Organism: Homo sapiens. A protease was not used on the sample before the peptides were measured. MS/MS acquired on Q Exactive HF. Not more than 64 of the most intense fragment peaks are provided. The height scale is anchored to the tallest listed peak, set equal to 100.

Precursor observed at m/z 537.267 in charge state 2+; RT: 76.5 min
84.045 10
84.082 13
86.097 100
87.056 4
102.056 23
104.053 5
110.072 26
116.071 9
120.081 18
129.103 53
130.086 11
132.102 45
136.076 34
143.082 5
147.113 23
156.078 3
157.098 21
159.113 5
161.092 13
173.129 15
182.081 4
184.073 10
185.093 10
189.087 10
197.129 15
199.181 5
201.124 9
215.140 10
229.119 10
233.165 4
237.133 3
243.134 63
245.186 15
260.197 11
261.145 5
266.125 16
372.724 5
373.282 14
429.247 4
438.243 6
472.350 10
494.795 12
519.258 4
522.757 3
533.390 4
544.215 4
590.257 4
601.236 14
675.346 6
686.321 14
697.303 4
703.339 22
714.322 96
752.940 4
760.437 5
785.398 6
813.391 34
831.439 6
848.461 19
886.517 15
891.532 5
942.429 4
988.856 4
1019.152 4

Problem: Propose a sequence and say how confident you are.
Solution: {"HQYDGLVEL": 0.99}

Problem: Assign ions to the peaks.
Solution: 84.045 is E-18 immonium; 86.097 is L/I immonium; 102.056 is E immonium; 110.072 is H immonium; 132.102 is y_1; 136.076 is Y immonium; 201.124 is internal-VE-28; 229.119 is internal-VE; 243.134 is y_2-18; 261.145 is y_2; 266.125 is b_2; 544.215 is b_4; 601.236 is b_5; 714.322 is b_6; 785.398 is a_7; 813.391 is b_7; 942.429 is b_8

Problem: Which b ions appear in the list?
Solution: b2, b4, b5, b6, b7 and b8.